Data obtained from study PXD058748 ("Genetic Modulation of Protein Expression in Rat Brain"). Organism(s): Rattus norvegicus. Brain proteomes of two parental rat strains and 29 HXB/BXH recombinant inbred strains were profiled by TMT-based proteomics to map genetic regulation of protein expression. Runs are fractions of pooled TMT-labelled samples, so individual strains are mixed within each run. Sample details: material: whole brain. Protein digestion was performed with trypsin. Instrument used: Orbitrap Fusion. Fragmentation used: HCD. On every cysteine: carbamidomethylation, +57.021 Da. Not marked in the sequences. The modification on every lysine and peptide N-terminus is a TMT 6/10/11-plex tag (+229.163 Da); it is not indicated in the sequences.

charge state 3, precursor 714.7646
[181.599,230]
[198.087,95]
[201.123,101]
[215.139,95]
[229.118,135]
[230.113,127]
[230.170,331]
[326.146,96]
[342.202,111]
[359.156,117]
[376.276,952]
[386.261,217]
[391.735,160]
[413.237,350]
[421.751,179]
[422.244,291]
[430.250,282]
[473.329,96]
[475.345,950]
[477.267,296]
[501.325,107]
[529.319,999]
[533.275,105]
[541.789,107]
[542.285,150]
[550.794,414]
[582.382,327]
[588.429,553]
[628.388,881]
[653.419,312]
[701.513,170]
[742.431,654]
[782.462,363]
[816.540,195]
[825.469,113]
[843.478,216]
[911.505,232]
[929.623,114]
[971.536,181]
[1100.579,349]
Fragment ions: 201.123 = int(LD-CO); 229.118 = int(LD); 230.113 = int(TQ); 230.170 = whole tag; 342.202 = int(LLD); 359.156 = int(TQE); 376.276 = y1+; 430.250 = b2+; 475.345 = y2+; 501.325 = a3+; 529.319 = b3+; 588.429 = y3+; 628.388 = b4+; 701.513 = y4+; 742.431 = b5+; 816.540 = y5+; 825.469 = b6-H2O+; 843.478 = b6+; 929.623 = y6+; 971.536 = b7+; 1100.579 = b8+
Interpretation: EAVVNTQELLDLLVK
Chance of being right: 99%
Could also be: none
PTMs: only the fixed ones
Formula: C91[13C]8H170N20[15N]2O29
Calculated monoisotopic mass: 2141.2713 Da
Precursor mass error: +0.3 ppm
Intensity explained: 65%
Cleavages seen: 13 of 14
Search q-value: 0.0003
Protein: Pre-mRNA-processing-splicing factor 8 (Prpf8, G3V6H2)
Taxon: Rattus norvegicus
Neutral mass: 2141.272 Da